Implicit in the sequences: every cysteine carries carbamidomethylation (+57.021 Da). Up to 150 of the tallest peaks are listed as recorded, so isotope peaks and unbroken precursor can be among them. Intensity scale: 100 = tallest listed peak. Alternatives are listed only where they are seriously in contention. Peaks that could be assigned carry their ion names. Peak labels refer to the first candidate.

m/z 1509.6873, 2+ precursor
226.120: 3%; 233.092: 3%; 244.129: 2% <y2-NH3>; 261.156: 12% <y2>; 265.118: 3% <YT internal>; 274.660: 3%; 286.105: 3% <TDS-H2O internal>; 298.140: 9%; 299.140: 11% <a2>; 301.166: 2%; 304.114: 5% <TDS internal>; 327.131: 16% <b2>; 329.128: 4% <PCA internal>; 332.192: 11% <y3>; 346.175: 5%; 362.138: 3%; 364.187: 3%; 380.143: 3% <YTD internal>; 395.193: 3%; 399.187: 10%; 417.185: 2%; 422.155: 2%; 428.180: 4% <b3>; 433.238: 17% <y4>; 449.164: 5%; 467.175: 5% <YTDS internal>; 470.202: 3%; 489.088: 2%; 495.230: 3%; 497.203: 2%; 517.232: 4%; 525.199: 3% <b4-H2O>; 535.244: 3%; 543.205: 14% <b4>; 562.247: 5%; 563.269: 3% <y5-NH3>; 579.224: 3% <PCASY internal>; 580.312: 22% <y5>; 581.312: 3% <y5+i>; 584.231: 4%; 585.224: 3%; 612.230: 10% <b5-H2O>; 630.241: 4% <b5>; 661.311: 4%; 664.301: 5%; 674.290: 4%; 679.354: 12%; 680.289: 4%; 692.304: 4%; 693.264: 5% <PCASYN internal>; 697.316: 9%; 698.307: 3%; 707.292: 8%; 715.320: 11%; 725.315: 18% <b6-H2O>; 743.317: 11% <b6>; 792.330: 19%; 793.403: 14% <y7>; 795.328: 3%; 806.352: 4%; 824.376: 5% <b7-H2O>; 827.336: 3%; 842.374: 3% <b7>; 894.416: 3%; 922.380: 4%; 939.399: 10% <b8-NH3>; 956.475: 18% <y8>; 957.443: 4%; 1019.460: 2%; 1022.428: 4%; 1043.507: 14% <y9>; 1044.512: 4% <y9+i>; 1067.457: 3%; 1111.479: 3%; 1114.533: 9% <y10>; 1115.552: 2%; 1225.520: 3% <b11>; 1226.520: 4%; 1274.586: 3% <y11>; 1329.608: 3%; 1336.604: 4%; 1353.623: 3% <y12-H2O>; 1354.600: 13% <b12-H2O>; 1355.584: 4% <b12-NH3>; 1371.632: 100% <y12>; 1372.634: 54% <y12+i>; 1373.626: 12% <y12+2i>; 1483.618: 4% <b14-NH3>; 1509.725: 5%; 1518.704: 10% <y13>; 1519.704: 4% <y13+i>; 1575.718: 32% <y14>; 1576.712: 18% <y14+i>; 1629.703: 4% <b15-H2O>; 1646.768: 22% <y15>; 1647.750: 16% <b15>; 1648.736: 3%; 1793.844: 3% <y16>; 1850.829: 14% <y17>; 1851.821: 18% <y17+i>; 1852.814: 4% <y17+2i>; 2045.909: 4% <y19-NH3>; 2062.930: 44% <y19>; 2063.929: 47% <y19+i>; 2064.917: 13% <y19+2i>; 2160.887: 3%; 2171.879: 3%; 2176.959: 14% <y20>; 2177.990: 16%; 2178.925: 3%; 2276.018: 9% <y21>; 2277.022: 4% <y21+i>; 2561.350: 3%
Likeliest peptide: YYTDSIVNPDGFAGFPCASYNVFTANK [very strong]
Molecular formula: C138H192N32O43S
Share of listed intensity explained: 75%
Backbone bonds with an ion: 22 of 26
Neutral mass: 3017.360 Da
Order taken from the database: P9-D10, N21-V22, N26-K27

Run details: Experimental condition: organism: human gut metagenome; material: feces; clinical group: healthy; extract: protein fraction from sequential DNA/RNA/protein extraction, in-gel tryptic digest. Digestion: trypsin. Spectra from Q Exactive HF.